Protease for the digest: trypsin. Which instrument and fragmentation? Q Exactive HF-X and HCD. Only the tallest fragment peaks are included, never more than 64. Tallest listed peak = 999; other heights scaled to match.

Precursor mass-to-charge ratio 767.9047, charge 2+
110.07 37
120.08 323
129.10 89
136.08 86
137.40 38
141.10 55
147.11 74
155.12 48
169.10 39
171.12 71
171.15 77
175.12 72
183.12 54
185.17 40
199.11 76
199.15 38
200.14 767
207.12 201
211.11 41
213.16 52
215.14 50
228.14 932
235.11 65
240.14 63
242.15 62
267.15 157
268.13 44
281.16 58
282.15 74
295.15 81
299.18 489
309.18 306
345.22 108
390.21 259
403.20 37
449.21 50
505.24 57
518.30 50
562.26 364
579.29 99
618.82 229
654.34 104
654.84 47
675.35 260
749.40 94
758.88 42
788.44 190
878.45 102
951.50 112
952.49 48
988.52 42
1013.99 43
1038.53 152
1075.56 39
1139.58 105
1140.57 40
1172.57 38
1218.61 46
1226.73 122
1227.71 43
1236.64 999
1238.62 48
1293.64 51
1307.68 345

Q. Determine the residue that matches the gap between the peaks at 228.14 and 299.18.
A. The spacing of 71.04 matches alanine (A), whose residue mass is 71.04.

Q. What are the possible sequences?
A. NIAPTSYLIGDGTGR
Assignment confidence: almost certain, 99%

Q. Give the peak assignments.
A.
ion	m/z
imm. Y	136.08
AP-CO internal	141.10
AP internal	169.10
IG internal	171.12
y1	175.12
PT internal	199.11
a2	200.14
b2-NH3	211.11
b2	228.14
b3-H2O	281.16
b3-NH3	282.15
b3	299.18
y4	390.21
PTSY internal	449.21
y5	505.24
y6	562.26
y12++	618.82
y13++	654.34
y7	675.35
y8	788.44
y9	951.50
y10	1038.53
y11	1139.58
y12	1236.64
y13	1307.68

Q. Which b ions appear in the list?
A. b2 and b3.

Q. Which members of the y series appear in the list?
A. y1, y4, y5, y6, y7, y8, y9, y10, y11, y12 and y13.